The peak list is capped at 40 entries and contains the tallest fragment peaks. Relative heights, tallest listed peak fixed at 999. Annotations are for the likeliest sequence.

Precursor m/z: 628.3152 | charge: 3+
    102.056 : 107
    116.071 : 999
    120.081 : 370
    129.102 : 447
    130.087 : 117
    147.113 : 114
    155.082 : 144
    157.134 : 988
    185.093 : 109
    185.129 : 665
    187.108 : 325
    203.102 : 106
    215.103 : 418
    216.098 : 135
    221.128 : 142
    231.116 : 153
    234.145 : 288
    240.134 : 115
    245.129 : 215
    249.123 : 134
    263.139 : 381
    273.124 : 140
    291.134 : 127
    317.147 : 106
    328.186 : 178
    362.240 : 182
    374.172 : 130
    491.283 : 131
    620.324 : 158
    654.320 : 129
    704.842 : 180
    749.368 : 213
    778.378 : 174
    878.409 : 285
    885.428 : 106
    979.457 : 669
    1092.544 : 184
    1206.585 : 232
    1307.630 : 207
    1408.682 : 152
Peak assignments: y1 +K (147.113) | y2 +S (234.145) | y3 +K (362.240) | y4 +E (491.283) | y5 +E (620.324) | y6 +E (749.368) | y7 +E (878.409) | y8 +T (979.457) | y9 +L (1092.544) | y10 +N (1206.585) | y11 +T (1307.630) | y11²⁺ (654.320) | y12 +T (1408.682) | y12²⁺ (704.842) | y13²⁺ +F (778.378) | y15²⁺ +AE[Methyl] (885.428) | b2 +IA (185.129) | b3 +E[Methyl] (328.186) | y1-H2O (129.102) | y1-NH3 (130.087) | a2 (157.134) | int TT-H2O (185.093) | int AE[Methyl]-CO (187.108) | int TT (203.102) | int AE[Methyl] (215.103) | int TN (216.098) | int FT-CO (221.128) | int FT (249.123) | int E[Methyl]F-CO (263.139) | int E[Methyl]F-H2O (273.124) | int E[Methyl]F (291.134) | int TTN (317.147) | imm. E (102.056) | imm. F (120.081)
ID: IAE[Methyl]FTTNLTEEEEKSK
Probability: 90%
Modifications: methylation on E3
Theoretical neutral mass: 1881.9208 Da
Error: +1.6 ppm
Share of listed intensity explained: 83%
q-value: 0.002
Organism: Homo sapiens

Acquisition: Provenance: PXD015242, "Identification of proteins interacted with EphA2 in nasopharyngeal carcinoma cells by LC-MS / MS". Sample from Homo sapiens. NP-40 lysates of 5-8F cells; anti-EphA2 co-immunoprecipitation with Protein G-Sepharose; SDS-PAGE with Coomassie staining; gel bands excised and in-gel trypsin digested; nanoLC-MS/MS on Q Exactive; Mascot search against Swiss-Prot human. The sample: strain: 5-8F nasopharyngeal carcinoma cell line; material: cell lysate; health: nasopharyngeal carcinoma; extract: anti-EphA2 co-immunoprecipitate, SDS-PAGE in-gel tryptic digest. The protease here was trypsin. Peptides were fragmented with HCD and the spectra were recorded on Q Exactive.